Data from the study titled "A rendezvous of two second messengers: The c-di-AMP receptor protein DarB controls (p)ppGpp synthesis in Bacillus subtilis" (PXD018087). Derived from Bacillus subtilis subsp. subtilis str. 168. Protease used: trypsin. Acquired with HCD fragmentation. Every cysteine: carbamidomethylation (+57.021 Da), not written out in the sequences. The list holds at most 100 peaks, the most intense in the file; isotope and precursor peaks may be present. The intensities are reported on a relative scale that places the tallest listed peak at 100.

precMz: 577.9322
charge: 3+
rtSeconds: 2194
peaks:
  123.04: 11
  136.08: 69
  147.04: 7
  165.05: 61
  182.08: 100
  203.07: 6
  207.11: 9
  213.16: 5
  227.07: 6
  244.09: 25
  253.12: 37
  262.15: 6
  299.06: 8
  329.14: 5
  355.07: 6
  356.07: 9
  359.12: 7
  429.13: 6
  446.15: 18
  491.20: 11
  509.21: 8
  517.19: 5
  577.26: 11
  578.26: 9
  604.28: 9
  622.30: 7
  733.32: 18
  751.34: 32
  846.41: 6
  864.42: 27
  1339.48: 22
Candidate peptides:
1) EQHNLEISDQDAVAY (confidence 90%)
Modified residues: none
Chemical formula: C73H110N20O29
Monoisotopic mass: 1730.7748 Da
Matched intensity: 67%
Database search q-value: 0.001
Protein's organism: Bacillus subtilis
Neutral mass: 1730.775 Da
Peptide ends: one end was not made by the enzyme
Marked peaks:
| m/z | ion |
|---|---|
| 136.08 | imm. Y |
| 182.08 | y1+ |
| 203.07 | internal-SD |
| 244.09 | internal-DQ |
| 253.12 | y2+ |
| 359.12 | internal-DQD |
| 446.15 | internal-SDQD |
| 491.20 | b4-H2O+ |
| 509.21 | b4+ |
| 604.28 | b5-H2O+ |
| 622.30 | b5+ |
| 733.32 | b6-H2O+ |
| 751.34 | b6+ |
| 846.41 | b7-H2O+ |
| 864.42 | b7+ |